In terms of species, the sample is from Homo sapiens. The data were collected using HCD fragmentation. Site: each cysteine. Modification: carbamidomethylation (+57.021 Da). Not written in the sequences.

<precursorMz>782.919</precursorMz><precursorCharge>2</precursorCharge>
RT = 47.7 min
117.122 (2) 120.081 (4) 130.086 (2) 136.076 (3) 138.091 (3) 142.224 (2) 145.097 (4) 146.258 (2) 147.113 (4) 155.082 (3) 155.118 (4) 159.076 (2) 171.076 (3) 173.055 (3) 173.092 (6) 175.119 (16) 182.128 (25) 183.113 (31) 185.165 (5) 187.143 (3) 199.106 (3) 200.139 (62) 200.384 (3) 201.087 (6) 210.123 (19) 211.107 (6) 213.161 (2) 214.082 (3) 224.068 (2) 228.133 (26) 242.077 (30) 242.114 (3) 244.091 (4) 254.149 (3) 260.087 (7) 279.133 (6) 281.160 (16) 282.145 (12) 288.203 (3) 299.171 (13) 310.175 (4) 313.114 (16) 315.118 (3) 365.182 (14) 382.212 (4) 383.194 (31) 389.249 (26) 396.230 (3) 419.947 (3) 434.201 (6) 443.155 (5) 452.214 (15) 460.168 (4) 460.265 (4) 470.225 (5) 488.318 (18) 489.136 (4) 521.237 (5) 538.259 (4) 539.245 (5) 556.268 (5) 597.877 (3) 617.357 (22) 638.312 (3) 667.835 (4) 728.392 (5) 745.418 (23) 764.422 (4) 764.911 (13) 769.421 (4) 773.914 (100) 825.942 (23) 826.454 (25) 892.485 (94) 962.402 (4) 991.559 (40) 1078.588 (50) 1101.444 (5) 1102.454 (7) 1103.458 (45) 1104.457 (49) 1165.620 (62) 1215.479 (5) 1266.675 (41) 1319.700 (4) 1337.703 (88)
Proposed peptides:
- QVATSSVFQEVTLR - 99%
Share of listed intensity explained: 64%; Bonds covered: 12 of 13; Source protein: Alpha/beta-tubulin-N-acetyltransferase 9 (NAT9, Q9BTE0); Protein's organism: Homo sapiens; Neutral mass: 1563.823 Da
Marked peaks: 120.081 is F immonium | 145.097 is internal-AT-CO | 155.082 is internal-AT-H2O | 173.092 is internal-AT | 175.119 is y1 | 200.139 is a2 | 210.123 is b2-H2O | 211.107 is b2-NH3 | 228.133 is b2 | 281.160 is b3-H2O | 282.145 is b3-NH3 | 288.203 is y2 | 299.171 is b3 | 382.212 is b4-H2O | 383.194 is b4-NH3 | 389.249 is y3 | 470.225 is b5-NH3 | 488.318 is y4 | 556.268 is b6-H2O | 617.357 is y5 | 728.392 is y6-NH3 | 745.418 is y6 | 773.914 is parent-H2O++ | 892.485 is y7 | 991.559 is y8 | 1078.588 is y9 | 1165.620 is y10 | 1266.675 is y11 | 1319.700 is y12-H2O | 1337.703 is y12